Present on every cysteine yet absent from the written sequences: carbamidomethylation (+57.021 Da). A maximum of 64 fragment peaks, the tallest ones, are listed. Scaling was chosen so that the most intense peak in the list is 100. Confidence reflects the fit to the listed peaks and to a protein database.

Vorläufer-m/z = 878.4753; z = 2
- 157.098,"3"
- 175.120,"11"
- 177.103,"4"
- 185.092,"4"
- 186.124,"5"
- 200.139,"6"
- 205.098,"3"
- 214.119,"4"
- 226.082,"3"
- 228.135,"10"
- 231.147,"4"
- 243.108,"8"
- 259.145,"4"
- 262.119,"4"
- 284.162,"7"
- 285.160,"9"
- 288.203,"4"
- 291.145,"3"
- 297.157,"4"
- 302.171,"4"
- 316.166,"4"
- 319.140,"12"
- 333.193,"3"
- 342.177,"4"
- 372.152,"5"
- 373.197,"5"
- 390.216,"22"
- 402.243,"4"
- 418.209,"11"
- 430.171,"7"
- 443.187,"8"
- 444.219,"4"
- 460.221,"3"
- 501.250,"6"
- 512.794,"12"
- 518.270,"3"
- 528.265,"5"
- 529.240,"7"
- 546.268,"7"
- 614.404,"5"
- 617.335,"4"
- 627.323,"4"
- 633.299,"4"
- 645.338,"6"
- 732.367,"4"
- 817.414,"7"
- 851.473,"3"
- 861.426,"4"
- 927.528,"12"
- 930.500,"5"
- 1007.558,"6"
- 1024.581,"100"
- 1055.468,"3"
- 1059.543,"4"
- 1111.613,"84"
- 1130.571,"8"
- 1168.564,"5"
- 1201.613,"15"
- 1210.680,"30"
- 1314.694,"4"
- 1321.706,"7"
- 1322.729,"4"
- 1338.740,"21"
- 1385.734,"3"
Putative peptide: GFGGVQVSPPSENVIIR
Match confidence: 0.99
PTMs: none | Formula: C78H126N22O24 | Calculated monoisotopic mass: 1754.9315 Da | Precursor mass error: +2.6 ppm | Bonds covered: 11 of 16 | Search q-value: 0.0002 | Source protein: Alpha-amylase (A0A8R2DKI0) | Species: Bombyx mori | Residues whose order the peaks leave open: G1-F2, P10-E12, N13-I15
Fragment annotation:
y9+: 1024.58
y10+: 1111.61
y11+: 1210.68
a5+: 390.22
y12+: 1338.74
y8+: 927.53
y9++: 512.79
b4+: 319.14
y1+: 175.12
b5+: 418.21
int. VQ: 228.14
b6+: 546.27
int. VSP: 284.16
y12-NH3+: 1321.71
b6-NH3+: 529.24
b7+: 645.34
int. VQ-CO: 200.14
y9-NH3+: 1007.56
y5+: 614.40
int. NV-CO: 186.12
a2+: 177.10
b7-H2O+: 627.32
int. NV: 214.12
y2+: 288.20
b8+: 732.37
int. GGVQ: 342.18
int. SP: 185.09
b3+: 262.12
a6+: 518.27
a4+: 291.15
int. GV: 157.10
b2+: 205.10

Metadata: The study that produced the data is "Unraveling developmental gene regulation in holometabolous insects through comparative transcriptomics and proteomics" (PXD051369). Organism: Bombyx mori. Experimental condition: material: whole animal; time: egg, freshly laid (white); stage: egg. Digestion was done with trypsin. Note that the data were acquired on Orbitrap Exploris 480 with HCD fragmentation.